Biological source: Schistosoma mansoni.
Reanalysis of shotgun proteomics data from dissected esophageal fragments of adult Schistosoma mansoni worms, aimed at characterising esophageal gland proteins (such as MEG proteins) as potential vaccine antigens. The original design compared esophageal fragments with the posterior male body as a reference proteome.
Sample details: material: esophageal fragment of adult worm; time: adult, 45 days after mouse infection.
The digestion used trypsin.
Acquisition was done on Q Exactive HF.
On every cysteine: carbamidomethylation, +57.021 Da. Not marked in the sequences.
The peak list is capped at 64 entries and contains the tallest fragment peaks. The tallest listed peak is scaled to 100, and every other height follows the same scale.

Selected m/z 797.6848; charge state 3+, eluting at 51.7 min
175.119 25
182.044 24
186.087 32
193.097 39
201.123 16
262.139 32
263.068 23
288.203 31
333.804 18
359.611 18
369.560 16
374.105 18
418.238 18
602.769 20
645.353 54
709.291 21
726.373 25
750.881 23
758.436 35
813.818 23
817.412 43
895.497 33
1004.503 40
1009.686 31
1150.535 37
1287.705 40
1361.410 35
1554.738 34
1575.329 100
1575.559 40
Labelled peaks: b2 = 186.09, y2 = 262.14, y7 = 645.35, y14++ = 726.37, y8 = 758.44, y9 = 895.50
Sequences that fit:
* NADM[+15.9949]SEEM[+15.9949]QEDAIHIAAGAIDK, probability 0.90
Modifications: oxidation on M4 and oxidation on M8
Elemental formula: C96H155N27O40S2
Monoisotopic mass: 2390.0366 Da
Precursor mass error: -1.7 ppm
Intensity explained: 22%
Backbone bonds with an ion: 6 of 21
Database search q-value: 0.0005
Species: Schistosoma mansoni
Precursor neutral mass: 2390.033 Da
Order not shown by the fragments: N1-A2, D3-M8, Q9-I13, A16-I20, D21-K22